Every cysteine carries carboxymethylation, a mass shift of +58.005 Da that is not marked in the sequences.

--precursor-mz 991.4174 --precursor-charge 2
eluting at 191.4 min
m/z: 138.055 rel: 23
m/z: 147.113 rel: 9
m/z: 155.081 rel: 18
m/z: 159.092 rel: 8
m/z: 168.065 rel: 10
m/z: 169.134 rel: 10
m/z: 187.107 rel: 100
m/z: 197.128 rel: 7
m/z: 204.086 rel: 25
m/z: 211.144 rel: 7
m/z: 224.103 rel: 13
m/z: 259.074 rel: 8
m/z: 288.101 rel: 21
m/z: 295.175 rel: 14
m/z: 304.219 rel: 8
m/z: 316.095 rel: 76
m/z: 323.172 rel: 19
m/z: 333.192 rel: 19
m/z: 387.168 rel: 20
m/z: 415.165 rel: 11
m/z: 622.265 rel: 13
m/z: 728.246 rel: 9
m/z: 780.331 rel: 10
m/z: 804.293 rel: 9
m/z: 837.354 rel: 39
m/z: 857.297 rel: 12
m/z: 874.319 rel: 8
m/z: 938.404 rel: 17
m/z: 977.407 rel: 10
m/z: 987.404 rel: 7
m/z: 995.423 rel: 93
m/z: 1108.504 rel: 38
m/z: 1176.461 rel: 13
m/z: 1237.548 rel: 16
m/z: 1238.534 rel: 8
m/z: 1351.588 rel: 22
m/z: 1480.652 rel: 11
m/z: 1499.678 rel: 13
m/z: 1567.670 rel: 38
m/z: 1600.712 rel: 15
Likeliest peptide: GPCVSENEIGTGGTCQWK (prob. 99%)
Modifications: only the fixed ones
Elemental formula: C81H124N22O32S2
Monoisotopic mass: 1980.8193 Da
Share of listed intensity explained: 76%
Observed mass: 1980.820 Da
Assigned peaks: [(147.113, "y1"), (333.192, "y2"), (622.265, "y4"), (780.331, "y6"), (837.354, "y7"), (938.404, "y8"), (995.423, "y9"), (1108.504, "y10"), (1237.548, "y11"), (1351.588, "y12"), (1480.652, "y13"), (1567.670, "y14"), (155.081, "b2"), (316.095, "b3"), (415.165, "b4"), (874.319, "b8"), (987.404, "b9"), (977.407, "y9-H2O"), (728.246, "b7-NH3"), (857.297, "b8-NH3"), (288.101, "a3"), (387.168, "a4"), (187.107, "VS internal"), (259.074, "PC internal"), (159.092, "Imm-W")]

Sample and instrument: The study's record names Callithrix jacchus and Mus musculus. Sample details: health: normal; time: adult; extract: postsynaptic density fraction. The digest was prepared with trypsin. Spectra were acquired by HCD fragmentation; the instrument was Q Exactive HF-X.